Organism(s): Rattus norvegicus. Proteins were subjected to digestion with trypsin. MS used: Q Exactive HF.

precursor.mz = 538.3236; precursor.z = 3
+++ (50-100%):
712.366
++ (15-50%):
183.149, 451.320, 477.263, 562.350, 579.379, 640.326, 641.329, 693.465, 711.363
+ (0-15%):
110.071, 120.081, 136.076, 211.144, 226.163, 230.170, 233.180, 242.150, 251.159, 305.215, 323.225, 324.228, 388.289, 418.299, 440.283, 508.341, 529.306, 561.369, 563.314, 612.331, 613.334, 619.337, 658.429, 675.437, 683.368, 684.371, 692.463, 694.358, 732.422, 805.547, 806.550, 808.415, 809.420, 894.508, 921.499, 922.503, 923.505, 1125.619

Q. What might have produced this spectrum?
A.
- [+304.2071]-GDYAPILQK[+304.2071] - 0.99

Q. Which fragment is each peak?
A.
136.076  Imm-Y
183.149  internal PI-CO
211.144  internal PI
226.163  y1++
242.150  internal LQ
305.215  tag ion
324.228  internal PIL
451.320  y1
477.263  b2
561.369  y2-H2O
562.350  y2-NH3
579.379  y2
612.331  a3
640.326  b3
675.437  y3-NH3
683.368  a4
692.463  y3
711.363  b4
805.547  y4
808.415  b5
921.499  b6

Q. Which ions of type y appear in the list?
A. y1, y2, y3 and y4.

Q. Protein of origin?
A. Dipeptidyl peptidase 3 (Dpp3, O55096), residues 249 to 257; the same sequence is also encoded elsewhere (other genes: 2).

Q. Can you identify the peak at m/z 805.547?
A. The peak at m/z 805.547 belongs to y4, i.e. the last 4 residues (ILQK), charge 1+.

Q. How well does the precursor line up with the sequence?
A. Expected m/z 538.3233; deviation +0.5 ppm.